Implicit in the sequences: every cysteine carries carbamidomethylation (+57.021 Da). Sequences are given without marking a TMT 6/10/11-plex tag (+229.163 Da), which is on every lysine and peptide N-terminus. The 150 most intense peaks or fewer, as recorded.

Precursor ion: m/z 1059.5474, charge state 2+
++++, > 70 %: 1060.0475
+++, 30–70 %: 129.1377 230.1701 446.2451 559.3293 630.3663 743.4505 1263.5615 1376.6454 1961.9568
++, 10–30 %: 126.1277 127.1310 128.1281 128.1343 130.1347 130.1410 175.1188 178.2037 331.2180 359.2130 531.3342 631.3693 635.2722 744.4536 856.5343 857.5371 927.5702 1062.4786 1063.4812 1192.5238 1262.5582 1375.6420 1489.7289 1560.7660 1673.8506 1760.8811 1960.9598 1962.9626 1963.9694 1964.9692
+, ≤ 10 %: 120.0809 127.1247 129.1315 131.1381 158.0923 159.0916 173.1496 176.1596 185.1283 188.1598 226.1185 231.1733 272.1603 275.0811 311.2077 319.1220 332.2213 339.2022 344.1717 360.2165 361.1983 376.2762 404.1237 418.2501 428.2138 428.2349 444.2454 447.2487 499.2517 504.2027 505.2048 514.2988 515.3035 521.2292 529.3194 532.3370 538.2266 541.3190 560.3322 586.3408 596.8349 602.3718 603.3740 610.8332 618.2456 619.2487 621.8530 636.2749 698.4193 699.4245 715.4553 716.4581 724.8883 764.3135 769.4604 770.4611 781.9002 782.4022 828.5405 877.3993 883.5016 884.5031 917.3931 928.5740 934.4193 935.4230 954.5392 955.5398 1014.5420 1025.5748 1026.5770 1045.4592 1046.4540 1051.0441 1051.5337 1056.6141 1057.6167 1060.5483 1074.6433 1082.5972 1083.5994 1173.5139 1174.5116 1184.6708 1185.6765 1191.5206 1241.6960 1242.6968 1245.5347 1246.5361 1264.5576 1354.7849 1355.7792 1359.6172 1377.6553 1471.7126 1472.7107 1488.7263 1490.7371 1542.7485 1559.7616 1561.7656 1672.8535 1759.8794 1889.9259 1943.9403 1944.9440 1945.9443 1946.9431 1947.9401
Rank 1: ESLALIAEQGLENCWR, 99%
PTMs: only the fixed ones; Share of listed intensity explained: 63%; Cleavages seen: 15 of 15; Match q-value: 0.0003; Protein match: Alanine--glyoxylate aminotransferase (Agxt, O35423); Protein's organism: Mus musculus; Observed mass: 2117.080 Da
Matched peaks:
- 175.1188: y1 +R
- 361.1983: y2 +W
- 521.2292: y3 +C
- 635.2722: y4 +N
- 764.3135: y5 +E
- 877.3993: y6 +L
- 934.4193: y7 +G
- 1062.4786: y8 +Q
- 1191.5206: y9 +E
- 1262.5582: y10 +A
- 1375.6420: y11 +I
- 1488.7263: y12 +L
- 1559.7616: y13 +A
- 1672.8535: y14 +L
- 1759.8794: y15 +S
- 359.2130: b1 +E
- 446.2451: b2 +S
- 559.3293: b3 +L
- 630.3663: b4 +A
- 743.4505: b5 +L
- 856.5343: b6 +I
- 927.5702: b7 +A
- 1056.6141: b8 +E
- 1184.6708: b9 +Q
- 1241.6960: b10 +G
- 1354.7849: b11 +L
- 158.0923: y1-NH3
- 344.1717: y2-NH3
- 504.2027: y3-NH3
- 618.2456: y4-NH3
- 917.3931: y7-NH3
- 1045.4592: y8-NH3
- 1173.5139: y9-H2O
- 1245.5347: y10-NH3
- 1471.7126: y12-NH3
- 1542.7485: y13-NH3
- 428.2349: b2-H2O
- 541.3190: b3-H2O
- 331.2180: a1
- 418.2501: a2
- 531.3342: a3
- 602.3718: a4
- 715.4553: a5
- 828.5405: a6
- 185.1283: LA internal
- 272.1603: SLA internal
- 275.0811: NC internal
- 404.1237: ENC internal
- 428.2138: EQGL internal
- 159.0916: W immonium
- 230.1701: whole tag
- 126.1277: reporter ion
- 127.1247: reporter ion
- 127.1310: reporter ion
- 128.1281: reporter ion
- 128.1343: reporter ion
- 129.1315: reporter ion
- 129.1377: reporter ion
- 130.1347: reporter ion
- 130.1410: reporter ion
- 131.1381: reporter ion
- 231.1733: whole tag isotope
- 332.2213: a1 isotope
- 360.2165: b1 isotope
- 447.2487: b2 isotope
- 505.2048: y3-NH3 isotope
- 532.3370: a3 isotope
- 560.3322: b3 isotope
- 603.3740: a4 isotope
- 619.2487: y4-NH3 isotope
- 631.3693: b4 isotope
- 636.2749: y4 isotope
- 716.4581: a5 isotope
- 744.4536: b5 isotope
- 857.5371: b6 isotope
- 928.5740: b7 isotope
- 935.4230: y7 isotope
- 1046.4540: y8-NH3 isotope
- 1057.6167: b8 isotope
- 1063.4812: y8 isotope
- 1174.5116: y9-H2O isotope
- 1185.6765: b9 isotope
- 1192.5238: y9 isotope
- 1242.6968: b10 isotope
- 1246.5361: y10-NH3 isotope
- 1355.7792: b11 isotope
- 1472.7107: y12-NH3 isotope

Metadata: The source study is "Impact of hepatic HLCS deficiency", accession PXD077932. Organism of origin: Mus musculus. Experimental condition: run type: fraction series; material: liver; genotype: Hlcs floxed; time: 24 h fasted; tmt mix: eGFP-injected control and iCre-injected Hlcs liver knockout; fraction: 3. Digest: trypsin. Spectra from Orbitrap Fusion Lumos, fragmentation method HCD.